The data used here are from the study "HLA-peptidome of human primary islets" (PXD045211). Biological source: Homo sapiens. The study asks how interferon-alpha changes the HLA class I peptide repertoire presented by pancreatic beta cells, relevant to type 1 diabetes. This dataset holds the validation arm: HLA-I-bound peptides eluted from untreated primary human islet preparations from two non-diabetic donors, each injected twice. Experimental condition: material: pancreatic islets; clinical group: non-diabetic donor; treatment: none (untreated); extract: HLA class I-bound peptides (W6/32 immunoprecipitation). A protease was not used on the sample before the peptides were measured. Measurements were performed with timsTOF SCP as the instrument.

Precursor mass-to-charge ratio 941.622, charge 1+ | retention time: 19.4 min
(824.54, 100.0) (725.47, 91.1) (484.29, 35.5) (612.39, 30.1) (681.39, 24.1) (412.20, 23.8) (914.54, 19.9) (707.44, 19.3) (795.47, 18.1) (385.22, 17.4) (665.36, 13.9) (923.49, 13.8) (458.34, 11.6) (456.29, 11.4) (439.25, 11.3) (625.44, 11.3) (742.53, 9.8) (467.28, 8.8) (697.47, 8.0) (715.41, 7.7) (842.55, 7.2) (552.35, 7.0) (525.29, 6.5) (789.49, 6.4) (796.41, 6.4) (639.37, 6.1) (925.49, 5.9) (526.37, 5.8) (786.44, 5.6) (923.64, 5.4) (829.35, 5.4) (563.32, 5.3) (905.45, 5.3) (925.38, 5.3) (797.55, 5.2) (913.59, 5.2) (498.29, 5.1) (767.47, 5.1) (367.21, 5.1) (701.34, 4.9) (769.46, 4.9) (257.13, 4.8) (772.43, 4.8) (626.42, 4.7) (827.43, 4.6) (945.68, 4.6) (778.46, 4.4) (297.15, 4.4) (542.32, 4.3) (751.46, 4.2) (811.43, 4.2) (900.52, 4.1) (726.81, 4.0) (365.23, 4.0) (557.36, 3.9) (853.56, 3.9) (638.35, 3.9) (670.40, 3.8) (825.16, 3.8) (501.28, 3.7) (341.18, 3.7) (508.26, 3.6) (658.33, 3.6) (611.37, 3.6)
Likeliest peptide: AQGKVKLVV (confidence 99%)
Mods: none | Formula: C43H80N12O11 | Calculated monoisotopic mass: 940.6070 Da | Share of listed intensity explained: 46% | Cleavages seen: 6 of 8 | Source protein: Protein lin-7 homolog C (LIN7C, Q9NUP9) | Observed mass: 940.615 Da | Residues whose order the peaks leave open: A1-Q2, G3-K4
Peak annotations: 367.21 b4-H2O, 385.22 b4, 456.29 a5, 458.34 y4, 484.29 b5, 612.39 b6, 697.47 a7, 725.47 b7, 742.53 y7, 824.54 b8, 853.56 y8-NH3